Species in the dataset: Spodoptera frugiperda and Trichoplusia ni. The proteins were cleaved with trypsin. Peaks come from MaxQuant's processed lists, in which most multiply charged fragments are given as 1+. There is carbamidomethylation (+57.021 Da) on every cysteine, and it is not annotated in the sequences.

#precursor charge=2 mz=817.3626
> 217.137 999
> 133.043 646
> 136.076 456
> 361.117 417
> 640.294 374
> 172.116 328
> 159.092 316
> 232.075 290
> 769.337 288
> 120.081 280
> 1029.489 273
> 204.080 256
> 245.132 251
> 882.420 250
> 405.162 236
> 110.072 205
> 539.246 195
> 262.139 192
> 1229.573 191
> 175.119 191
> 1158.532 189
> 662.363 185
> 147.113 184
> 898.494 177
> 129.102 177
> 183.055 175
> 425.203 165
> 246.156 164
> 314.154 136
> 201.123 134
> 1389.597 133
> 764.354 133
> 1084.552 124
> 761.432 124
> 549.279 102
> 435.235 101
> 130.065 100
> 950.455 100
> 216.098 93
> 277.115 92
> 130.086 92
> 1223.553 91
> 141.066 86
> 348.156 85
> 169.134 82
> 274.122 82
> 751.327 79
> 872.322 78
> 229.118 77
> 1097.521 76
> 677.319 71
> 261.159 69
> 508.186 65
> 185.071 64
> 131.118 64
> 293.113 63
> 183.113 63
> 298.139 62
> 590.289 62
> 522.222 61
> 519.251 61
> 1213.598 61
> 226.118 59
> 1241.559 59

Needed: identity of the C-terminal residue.
The residue is lysine (K).

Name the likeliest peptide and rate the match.
MLCAEFLETNYDK, probability 0.99

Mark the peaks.
147.113 -> y1, 262.139 -> y2, 425.203 -> y3, 539.246 -> y4, 640.294 -> y5, 769.337 -> y6, 882.420 -> y7, 1029.489 -> y8, 1158.532 -> y9, 1229.573 -> y10, 1389.597 -> y11, 245.132 -> b2, 405.162 -> b3, 129.102 -> y1-H2O, 130.086 -> y1-NH3, 522.222 -> y4-NH3, 751.327 -> y6-H2O, 217.137 -> a2, 204.080 -> internal-CA-CO, 216.098 -> internal-TN, 232.075 -> internal-CA, 261.159 -> internal-FL, 274.122 -> internal-LC, 348.156 -> internal-AEF, 361.117 -> internal-CAE, 508.186 -> internal-CAEF, 120.081 -> imm. F, 133.043 -> imm. C(cam), 136.076 -> imm. Y

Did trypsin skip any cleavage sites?
Missed sites: 0.

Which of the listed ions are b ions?
b2 and b3.